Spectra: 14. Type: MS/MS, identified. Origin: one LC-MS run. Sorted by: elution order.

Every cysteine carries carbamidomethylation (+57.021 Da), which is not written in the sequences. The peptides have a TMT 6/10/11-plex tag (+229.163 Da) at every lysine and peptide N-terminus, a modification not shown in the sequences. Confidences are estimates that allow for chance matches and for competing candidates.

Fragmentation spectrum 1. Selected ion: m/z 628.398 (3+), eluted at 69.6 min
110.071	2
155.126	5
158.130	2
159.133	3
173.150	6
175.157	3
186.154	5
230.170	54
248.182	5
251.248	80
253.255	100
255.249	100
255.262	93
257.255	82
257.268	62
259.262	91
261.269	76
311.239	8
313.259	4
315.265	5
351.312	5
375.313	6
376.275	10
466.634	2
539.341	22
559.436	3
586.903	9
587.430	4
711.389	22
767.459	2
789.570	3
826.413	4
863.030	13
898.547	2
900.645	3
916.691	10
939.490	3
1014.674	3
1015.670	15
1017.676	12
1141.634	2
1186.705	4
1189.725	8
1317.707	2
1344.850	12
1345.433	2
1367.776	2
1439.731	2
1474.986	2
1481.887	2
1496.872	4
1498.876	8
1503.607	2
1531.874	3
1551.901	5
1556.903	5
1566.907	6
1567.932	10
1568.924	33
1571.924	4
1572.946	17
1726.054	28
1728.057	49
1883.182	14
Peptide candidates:
1. KKIDGDYK (prob. 90%)
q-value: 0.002
Measured neutral mass: 1882.172 Da
Peak annotations: 230.170 = whole tag, 376.275 = y1+, 539.341 = y2+, 559.436 = a1+, 586.903 = b4++, 587.430 = b1+, 711.389 = y4+, 826.413 = y5+, 916.691 = a2+, 1344.850 = b6+, 1883.182 = precursor+

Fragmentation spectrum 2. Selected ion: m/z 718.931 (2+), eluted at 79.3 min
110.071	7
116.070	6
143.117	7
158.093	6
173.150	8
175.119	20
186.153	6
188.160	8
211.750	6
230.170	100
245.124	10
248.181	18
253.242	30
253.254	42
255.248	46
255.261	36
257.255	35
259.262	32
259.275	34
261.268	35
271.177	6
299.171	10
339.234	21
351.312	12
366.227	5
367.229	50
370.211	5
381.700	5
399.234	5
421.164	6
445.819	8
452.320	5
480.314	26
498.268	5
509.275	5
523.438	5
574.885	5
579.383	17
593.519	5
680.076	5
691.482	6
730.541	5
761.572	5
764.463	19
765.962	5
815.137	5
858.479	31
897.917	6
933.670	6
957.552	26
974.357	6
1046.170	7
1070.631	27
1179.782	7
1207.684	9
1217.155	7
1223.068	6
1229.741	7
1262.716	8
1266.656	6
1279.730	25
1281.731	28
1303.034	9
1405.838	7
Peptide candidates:
1. HLVAGGIAGAVSR (prob. 90%)
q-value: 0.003
Measured neutral mass: 1435.847 Da
Peak annotations: 110.071 = imm(H), 158.093 = y1-NH3+, 175.119 = y1+, 230.170 = whole tag, 245.124 = y2-NH3+, 299.171 = internal AGGI, 339.234 = a1+, 367.229 = b1+, 452.320 = a2+, 480.314 = b2+, 579.383 = b3+, 764.463 = b6+, 858.479 = y10+, 957.552 = y11+, 1070.631 = y12+

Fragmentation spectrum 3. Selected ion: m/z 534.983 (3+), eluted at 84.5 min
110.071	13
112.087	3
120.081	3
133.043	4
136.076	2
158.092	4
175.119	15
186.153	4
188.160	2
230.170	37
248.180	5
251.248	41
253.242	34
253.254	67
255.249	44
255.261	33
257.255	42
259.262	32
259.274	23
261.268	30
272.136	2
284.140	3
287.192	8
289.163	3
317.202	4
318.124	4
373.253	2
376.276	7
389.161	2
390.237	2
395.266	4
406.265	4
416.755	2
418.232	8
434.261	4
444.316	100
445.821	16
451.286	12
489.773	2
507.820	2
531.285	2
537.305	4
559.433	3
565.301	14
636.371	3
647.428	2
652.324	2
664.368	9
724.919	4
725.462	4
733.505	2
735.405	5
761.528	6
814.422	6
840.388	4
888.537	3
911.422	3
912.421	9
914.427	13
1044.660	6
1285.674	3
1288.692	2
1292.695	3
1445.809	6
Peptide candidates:
1. KTTPWLENR (prob. 90%)
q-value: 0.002
Measured neutral mass: 1601.927 Da
Peak annotations: 112.087 = imm(R-NH3), 158.092 = y1-NH3+, 175.119 = y1+, 230.170 = whole tag, 272.136 = y2-NH3+, 289.163 = y2+, 395.266 = b3++, 531.285 = y4+, 559.433 = a1+, 761.528 = a3+, 814.422 = y6+
Apparently also in the isolation window: GMFVACR/2 at m/z 535.28, with 418.232 = b2+, 565.301 = b3+, 652.324 = y5+, 664.368 = b4+, 735.405 = b5+

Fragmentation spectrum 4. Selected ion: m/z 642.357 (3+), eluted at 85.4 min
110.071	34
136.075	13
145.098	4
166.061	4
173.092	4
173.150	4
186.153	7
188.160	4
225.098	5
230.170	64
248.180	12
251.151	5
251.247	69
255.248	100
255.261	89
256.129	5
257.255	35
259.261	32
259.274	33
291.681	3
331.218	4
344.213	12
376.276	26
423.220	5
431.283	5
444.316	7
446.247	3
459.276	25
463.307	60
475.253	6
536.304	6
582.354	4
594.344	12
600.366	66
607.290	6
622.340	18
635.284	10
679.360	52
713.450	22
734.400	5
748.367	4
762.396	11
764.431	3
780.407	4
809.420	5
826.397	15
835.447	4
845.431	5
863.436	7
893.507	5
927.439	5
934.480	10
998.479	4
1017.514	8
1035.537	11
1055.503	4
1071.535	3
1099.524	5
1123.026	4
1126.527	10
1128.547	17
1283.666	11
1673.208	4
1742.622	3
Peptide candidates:
1. TQYGM[Oxidation]TATILHSK (prob. 99%)
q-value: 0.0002
Measured neutral mass: 1924.049 Da
Peak annotations: 110.071 = imm(H), 136.075 = imm(Y), 230.170 = whole tag, 291.681 = y3-H2O++, 331.218 = b1+, 376.276 = y1+, 431.283 = a2+, 459.276 = b2+, 463.307 = y2+, 582.354 = y3-H2O+, 594.344 = a3+, 600.366 = y3+, 622.340 = b3+, 679.360 = b4+, 713.450 = y4+, 762.396 = b5-CH4SO+, 826.397 = b5+, 927.439 = b6+, 934.480 = b7-CH4SO+, 998.479 = b7+, 1071.535 = a8+, 1099.524 = b8+

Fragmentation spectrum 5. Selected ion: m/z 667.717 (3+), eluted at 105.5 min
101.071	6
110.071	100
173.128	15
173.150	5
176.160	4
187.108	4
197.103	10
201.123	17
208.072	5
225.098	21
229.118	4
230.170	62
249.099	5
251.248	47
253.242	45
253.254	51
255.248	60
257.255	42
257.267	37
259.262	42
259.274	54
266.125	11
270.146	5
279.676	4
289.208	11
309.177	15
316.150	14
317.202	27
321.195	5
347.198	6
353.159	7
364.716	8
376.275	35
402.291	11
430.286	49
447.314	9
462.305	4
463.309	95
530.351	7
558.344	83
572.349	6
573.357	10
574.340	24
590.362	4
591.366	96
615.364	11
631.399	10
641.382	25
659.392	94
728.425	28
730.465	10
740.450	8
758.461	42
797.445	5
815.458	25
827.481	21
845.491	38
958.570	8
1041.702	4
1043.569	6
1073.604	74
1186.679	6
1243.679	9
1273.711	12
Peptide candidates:
1. SIQTVSLDLSHQSK (prob. 99%)
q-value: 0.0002
Measured neutral mass: 2000.129 Da
Peak annotations: 101.071 = imm(Q), 110.071 = imm(H), 173.128 = internal TV-CO, 187.108 = internal VS, 197.103 = internal SH-CO, 201.123 = internal TV, 225.098 = internal SH, 229.118 = internal LD, 230.170 = whole tag, 266.125 = internal HQ, 289.208 = a1+, 316.150 = internal SLD, 317.202 = b1+, 353.159 = internal SHQ, 364.716 = y4++, 376.275 = y1+, 402.291 = a2+, 430.286 = b2+, 463.309 = y2+, 530.351 = a3+, 558.344 = b3+, 573.357 = y3-H2O+, 574.340 = y3-NH3+, 591.366 = y3+, 631.399 = a4+, 641.382 = b4-H2O+, 659.392 = b4+, 728.425 = y4+, 730.465 = a5+, 740.450 = b5-H2O+, 758.461 = b5+, 797.445 = y5-H2O+, 815.458 = y5+, 827.481 = b6-H2O+, 845.491 = b6+, 958.570 = b7+, 1043.569 = y7+, 1073.604 = b8+, 1186.679 = b9+, 1243.679 = y9+, 1273.711 = b10+

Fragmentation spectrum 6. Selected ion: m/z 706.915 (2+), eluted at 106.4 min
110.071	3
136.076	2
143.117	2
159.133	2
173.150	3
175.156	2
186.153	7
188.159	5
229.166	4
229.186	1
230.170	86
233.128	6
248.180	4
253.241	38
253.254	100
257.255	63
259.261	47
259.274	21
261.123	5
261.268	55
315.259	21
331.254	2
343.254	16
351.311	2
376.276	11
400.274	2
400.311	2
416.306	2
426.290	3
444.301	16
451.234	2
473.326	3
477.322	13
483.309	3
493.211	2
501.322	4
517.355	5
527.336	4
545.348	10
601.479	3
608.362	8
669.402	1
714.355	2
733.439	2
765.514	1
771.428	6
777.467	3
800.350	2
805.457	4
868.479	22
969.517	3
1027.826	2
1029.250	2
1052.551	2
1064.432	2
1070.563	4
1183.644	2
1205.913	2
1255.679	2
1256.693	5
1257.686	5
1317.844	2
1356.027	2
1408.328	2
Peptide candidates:
1. ITTPYMTK (prob. 99%)
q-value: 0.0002
Measured neutral mass: 1411.815 Da
Peak annotations: 136.076 = imm(Y), 230.170 = whole tag, 315.259 = a1+, 343.254 = b1+, 376.276 = y1+, 416.306 = a2+, 426.290 = b2-H2O+, 444.301 = b2+, 477.322 = y2+, 493.211 = internal TPYM, 517.355 = a3+, 527.336 = b3-H2O+, 545.348 = b3+, 608.362 = y3+, 771.428 = y4+, 777.467 = a5+, 805.457 = b5+, 868.479 = y5+, 969.517 = y6+, 1070.563 = y7+

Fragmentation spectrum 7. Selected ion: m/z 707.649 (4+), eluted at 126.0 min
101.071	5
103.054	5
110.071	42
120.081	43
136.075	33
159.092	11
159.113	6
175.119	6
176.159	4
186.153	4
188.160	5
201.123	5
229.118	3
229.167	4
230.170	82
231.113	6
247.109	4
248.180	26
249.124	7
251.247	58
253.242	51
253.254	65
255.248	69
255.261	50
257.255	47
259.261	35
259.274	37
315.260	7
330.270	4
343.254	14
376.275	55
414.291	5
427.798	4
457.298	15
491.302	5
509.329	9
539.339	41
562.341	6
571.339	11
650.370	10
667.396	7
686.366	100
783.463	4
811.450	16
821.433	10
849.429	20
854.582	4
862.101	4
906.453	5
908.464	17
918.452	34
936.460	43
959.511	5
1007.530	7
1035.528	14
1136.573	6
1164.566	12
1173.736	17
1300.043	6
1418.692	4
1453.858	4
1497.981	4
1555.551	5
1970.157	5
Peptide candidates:
1. KGPIYVGHLDIQWDANADK (prob. 85%)
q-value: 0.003
Measured neutral mass: 2826.567 Da
Peak annotations: 101.071 = imm(Q), 110.071 = imm(H), 136.075 = imm(Y), 159.092 = imm(W), 230.170 = whole tag, 376.275 = y1+, 427.798 = b4++, 491.302 = y2+, 509.329 = b5++, 562.341 = y3+, 854.582 = b4+, 1035.528 = y16-NH3++, 1173.736 = b7+
Apparently also in the isolation window: LNNDYSVEFGSQYK/3 at m/z 708.03, with 457.298 = b2+, 539.339 = y2+, 571.339 = b3+, 667.396 = y3+, 686.366 = b4+, 811.450 = y5+, 849.429 = b5+, 936.460 = b6+, 1164.566 = b8+

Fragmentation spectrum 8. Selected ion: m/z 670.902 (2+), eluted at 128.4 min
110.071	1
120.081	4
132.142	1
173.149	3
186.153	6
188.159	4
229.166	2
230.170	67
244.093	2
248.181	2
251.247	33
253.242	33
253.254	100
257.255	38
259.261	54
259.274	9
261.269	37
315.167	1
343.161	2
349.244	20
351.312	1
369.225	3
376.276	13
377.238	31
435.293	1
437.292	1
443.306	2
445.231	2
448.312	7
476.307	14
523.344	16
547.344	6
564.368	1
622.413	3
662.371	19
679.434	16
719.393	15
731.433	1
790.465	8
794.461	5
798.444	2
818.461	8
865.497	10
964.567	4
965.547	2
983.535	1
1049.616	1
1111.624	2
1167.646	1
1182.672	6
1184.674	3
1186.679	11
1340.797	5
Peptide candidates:
1. FVADGVFK (prob. 99%)
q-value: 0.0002
Measured neutral mass: 1339.789 Da
Peak annotations: 120.081 = imm(F), 230.170 = whole tag, 244.093 = internal ADG, 343.161 = internal VADG, 349.244 = a1+, 376.276 = y1+, 377.238 = b1+, 448.312 = a2+, 476.307 = b2+, 523.344 = y2+, 547.344 = b3+, 622.413 = y3+, 662.371 = b4+, 679.434 = y4+, 719.393 = b5+, 790.465 = a6+, 794.461 = y5+, 818.461 = b6+, 865.497 = y6+, 964.567 = y7+, 1340.797 = precursor+

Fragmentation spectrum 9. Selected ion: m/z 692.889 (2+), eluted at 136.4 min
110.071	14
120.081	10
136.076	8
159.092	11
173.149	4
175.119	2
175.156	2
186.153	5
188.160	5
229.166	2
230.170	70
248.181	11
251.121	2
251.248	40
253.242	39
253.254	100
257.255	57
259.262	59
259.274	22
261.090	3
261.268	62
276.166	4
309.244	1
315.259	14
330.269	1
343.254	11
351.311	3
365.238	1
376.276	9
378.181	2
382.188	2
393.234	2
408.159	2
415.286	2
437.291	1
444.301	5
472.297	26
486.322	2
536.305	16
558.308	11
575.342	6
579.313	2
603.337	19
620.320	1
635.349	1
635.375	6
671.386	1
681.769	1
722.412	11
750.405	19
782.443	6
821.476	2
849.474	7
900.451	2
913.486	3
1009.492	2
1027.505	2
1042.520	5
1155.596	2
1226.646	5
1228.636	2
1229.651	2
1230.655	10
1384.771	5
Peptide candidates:
1. LEMFVCK (prob. 99%)
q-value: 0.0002
Measured neutral mass: 1383.763 Da
Peak annotations: 120.081 = imm(F), 230.170 = whole tag, 315.259 = a1+, 343.254 = b1+, 376.276 = y1+, 408.159 = internal EMF, 444.301 = a2+, 472.297 = b2+, 536.305 = y2+, 575.342 = a3+, 603.337 = b3+, 635.375 = y3+, 722.412 = a4+, 750.405 = b4+, 782.443 = y4+, 821.476 = a5+, 849.474 = b5+, 913.486 = y5+, 1042.520 = y6+, 1384.771 = precursor+

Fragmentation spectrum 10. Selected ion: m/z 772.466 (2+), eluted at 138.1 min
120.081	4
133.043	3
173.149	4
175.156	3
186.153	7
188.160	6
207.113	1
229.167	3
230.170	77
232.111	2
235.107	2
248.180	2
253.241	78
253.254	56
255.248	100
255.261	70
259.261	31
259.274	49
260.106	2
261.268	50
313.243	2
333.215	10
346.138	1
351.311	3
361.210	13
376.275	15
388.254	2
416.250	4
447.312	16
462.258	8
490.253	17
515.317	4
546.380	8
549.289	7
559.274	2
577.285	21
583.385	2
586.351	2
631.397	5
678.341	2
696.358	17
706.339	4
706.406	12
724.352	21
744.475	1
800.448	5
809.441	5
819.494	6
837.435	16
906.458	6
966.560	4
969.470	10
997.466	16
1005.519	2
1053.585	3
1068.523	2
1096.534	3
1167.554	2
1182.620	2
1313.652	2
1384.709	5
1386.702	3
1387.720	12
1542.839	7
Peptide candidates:
1. WVAVDLPSAK (prob. 90%)
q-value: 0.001
Measured neutral mass: 1542.917 Da
Peak annotations: 230.170 = whole tag, 376.275 = y1+, 388.254 = a1+, 416.250 = b1+, 447.312 = y2+, 515.317 = b2+, 586.351 = b3+, 631.397 = y4+, 744.475 = y5+, 800.448 = b5+
Apparently also in the isolation window: MESFLCVAK/2 at m/z 771.93, with 490.253 = b2+, 546.380 = y3+, 577.285 = b3+, 706.406 = y4+, 724.352 = b4+, 819.494 = y5+, 837.435 = b5+, 966.560 = y6+, 997.466 = b6+, 1096.534 = b7+

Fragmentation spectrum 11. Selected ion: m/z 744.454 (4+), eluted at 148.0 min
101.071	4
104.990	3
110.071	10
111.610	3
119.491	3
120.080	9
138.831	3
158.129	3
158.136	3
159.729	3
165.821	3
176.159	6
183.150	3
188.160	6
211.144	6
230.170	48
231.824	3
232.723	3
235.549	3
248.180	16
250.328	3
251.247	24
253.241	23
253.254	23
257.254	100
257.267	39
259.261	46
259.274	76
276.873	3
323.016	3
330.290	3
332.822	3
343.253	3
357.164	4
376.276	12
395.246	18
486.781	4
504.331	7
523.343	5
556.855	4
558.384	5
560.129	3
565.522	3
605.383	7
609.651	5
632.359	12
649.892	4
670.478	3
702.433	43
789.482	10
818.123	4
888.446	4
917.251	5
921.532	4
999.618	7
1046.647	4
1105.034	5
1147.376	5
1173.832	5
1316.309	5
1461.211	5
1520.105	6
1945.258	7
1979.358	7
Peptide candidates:
1. KSDPILISLKDEFVPTQK (prob. 90%)
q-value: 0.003
Measured neutral mass: 2973.787 Da
Peak annotations: 101.071 = imm(Q), 120.080 = imm(F), 230.170 = whole tag, 376.276 = y1+, 395.246 = b3++, 504.331 = y2+, 556.855 = b6++, 605.383 = y3+, 702.433 = y4+, 789.482 = b3+, 999.618 = b5+

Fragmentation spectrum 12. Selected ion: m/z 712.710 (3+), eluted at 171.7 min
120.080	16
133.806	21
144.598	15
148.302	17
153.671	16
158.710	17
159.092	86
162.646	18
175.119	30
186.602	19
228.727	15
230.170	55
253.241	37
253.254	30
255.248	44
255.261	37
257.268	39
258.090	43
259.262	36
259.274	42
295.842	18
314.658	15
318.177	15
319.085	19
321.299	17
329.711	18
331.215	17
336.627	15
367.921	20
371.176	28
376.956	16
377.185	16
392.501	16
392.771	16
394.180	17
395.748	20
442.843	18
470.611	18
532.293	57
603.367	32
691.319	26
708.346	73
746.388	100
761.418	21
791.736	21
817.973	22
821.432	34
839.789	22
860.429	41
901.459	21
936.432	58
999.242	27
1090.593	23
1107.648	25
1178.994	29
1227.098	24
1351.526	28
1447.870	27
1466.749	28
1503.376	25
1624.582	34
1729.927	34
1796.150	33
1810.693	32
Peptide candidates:
1. STNVDNWGLVLPCLYR (prob. 90%)
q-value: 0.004
Measured neutral mass: 2135.108 Da
Peak annotations: 159.092 = imm(W), 175.119 = y1+, 230.170 = whole tag, 371.176 = internal LPC, 532.293 = b3+, 691.319 = y5-NH3+, 708.346 = y5+, 746.388 = b5+, 821.432 = y6+, 860.429 = b6+, 901.459 = y15-H2O++, 1090.593 = y9+

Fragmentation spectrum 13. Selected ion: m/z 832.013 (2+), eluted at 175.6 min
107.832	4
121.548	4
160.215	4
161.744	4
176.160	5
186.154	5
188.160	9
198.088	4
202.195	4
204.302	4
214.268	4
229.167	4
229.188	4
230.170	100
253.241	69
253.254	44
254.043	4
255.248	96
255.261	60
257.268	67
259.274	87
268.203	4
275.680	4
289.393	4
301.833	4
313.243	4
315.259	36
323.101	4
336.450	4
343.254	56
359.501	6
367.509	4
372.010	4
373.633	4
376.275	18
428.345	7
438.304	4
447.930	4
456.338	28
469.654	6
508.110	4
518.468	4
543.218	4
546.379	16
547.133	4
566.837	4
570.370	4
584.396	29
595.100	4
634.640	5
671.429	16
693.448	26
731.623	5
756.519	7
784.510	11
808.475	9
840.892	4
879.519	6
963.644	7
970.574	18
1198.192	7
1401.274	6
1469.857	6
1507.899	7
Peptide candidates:
1. LIQSLADFGIK (prob. 99%)
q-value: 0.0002
Measured neutral mass: 1662.011 Da
Peak annotations: 230.170 = whole tag, 315.259 = a1+, 343.254 = b1+, 376.275 = y1+, 428.345 = a2+, 456.338 = b2+, 546.379 = y3+, 584.396 = b3+, 671.429 = b4+, 693.448 = y4+, 756.519 = a5+, 784.510 = b5+, 808.475 = y5+, 879.519 = y6+, 970.574 = b7+

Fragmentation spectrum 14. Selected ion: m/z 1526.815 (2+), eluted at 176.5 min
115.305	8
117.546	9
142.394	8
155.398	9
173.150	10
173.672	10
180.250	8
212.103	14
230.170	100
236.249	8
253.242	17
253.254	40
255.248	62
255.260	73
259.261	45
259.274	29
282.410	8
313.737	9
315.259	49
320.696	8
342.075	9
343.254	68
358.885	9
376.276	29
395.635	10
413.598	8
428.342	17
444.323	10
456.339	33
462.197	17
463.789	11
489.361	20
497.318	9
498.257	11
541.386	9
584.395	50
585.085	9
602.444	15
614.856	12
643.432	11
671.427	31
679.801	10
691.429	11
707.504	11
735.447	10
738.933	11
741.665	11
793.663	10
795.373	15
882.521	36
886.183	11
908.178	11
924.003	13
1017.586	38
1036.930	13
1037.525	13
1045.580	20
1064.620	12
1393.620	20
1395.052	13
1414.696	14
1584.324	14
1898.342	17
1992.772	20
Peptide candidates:
1. LIQSPNYPSNYPTGLECTWLIK (prob. 90%)
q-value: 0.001
Measured neutral mass: 3051.615 Da
Peak annotations: 230.170 = whole tag, 315.259 = a1+, 343.254 = b1+, 376.276 = y1+, 428.342 = a2+, 456.339 = b2+, 462.197 = internal SPNY, 489.361 = y2+, 498.257 = internal PTGLE, 584.395 = b3+, 602.444 = y3+, 643.432 = a4+, 671.427 = b4+, 882.521 = b6+, 1017.586 = a7+, 1045.580 = b7+

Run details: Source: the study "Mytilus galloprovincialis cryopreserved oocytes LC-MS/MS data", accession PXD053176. Species: Mytilus galloprovincialis. Sample conditions: material: oocytes; multiplexed conditions: seawater control, DMSO 1.5 M, ethylene glycol 1.5 M, each cryoprotectant with flash freezing or monitored slow freezing; fraction: 7. The proteins underwent trypsin digestion. Instrument for these spectra: LTQ Orbitrap Elite.